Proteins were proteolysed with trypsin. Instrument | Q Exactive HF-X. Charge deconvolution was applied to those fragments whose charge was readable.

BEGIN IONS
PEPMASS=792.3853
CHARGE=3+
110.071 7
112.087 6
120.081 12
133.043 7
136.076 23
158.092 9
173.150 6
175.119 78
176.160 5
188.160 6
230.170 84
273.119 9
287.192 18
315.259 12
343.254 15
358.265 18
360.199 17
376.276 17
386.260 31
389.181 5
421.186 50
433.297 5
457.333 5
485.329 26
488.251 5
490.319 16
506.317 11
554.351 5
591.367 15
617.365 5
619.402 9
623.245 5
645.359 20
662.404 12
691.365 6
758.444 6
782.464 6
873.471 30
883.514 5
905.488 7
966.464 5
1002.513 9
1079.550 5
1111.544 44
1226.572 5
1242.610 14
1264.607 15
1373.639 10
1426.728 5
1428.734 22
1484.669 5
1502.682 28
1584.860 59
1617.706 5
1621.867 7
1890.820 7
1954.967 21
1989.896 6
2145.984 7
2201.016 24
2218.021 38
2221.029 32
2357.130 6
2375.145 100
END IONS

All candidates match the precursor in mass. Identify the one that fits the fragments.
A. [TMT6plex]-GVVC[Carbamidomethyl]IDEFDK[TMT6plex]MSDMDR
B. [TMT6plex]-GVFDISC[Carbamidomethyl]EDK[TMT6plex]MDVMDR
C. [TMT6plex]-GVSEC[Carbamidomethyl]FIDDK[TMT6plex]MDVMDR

Choose A, [TMT6plex]-GVVC[Carbamidomethyl]IDEFDK[TMT6plex]MSDMDR.

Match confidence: near certain, 99%
Fragment ions: 112.087 imm. R-NH3, 120.081 imm. F, 133.043 imm. C(cam), 158.092 y1-NH3, 175.119 y1, 230.170 tag ion, 273.119 y2-NH3, 287.192 b1, 358.265 a2, 386.260 b2, 421.186 y3, 457.333 a3, 485.329 b3, 617.365 a4, 623.245 y5, 645.359 b4, 691.365 internal DK[TMT6plex]MS, 758.444 b5, 873.471 b6, 1002.513 b7, 1111.544 y7, 1226.572 y8, 1264.607 b9, 1373.639 y9, 1484.669 y10-H2O, 1502.682 y10, 1617.706 y11, 1621.867 b10, 1890.820 y13, 1954.967 b13, 1989.896 y14, 2201.016 b15, 2375.145 p